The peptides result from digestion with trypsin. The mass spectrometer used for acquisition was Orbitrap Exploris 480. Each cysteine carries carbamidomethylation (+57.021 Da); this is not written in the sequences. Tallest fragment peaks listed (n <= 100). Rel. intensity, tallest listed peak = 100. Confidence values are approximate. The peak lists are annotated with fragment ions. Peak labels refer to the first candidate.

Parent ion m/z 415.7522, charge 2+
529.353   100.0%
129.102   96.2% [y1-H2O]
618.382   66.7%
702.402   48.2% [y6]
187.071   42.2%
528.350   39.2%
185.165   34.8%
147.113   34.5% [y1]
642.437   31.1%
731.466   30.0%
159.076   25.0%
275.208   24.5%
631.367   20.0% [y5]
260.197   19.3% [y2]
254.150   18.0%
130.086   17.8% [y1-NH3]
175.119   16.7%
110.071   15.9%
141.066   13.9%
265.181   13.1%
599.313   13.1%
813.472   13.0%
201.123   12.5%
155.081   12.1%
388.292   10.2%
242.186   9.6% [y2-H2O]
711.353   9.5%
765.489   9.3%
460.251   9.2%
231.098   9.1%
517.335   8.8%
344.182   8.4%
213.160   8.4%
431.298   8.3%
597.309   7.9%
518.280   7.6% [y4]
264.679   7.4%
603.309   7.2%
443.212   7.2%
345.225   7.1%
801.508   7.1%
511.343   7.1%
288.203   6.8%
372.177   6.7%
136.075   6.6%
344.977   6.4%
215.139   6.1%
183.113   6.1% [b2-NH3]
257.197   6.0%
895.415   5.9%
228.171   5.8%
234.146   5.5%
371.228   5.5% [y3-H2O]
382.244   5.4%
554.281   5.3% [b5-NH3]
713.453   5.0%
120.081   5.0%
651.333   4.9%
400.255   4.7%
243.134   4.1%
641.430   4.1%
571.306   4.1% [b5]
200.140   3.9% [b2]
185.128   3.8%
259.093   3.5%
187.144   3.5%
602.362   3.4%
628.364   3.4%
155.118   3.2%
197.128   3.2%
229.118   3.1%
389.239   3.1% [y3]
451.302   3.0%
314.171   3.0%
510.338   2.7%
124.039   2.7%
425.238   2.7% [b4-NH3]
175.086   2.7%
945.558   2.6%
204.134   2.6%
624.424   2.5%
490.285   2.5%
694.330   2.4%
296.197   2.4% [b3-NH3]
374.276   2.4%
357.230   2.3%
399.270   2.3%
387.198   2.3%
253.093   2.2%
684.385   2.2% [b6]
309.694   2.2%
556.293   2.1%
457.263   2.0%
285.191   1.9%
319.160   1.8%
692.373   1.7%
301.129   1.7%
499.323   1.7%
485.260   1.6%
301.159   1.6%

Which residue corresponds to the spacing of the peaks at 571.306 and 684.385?
The gap equals 113.079 and corresponds to leucine or isoleucine (L/I), which has a residue mass of 113.084.

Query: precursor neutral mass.
In daltons, 829.490, from (m/z − 1.00728) × 2.

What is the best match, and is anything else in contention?
KALEELK
P(correct): 95%
Close rivals: none found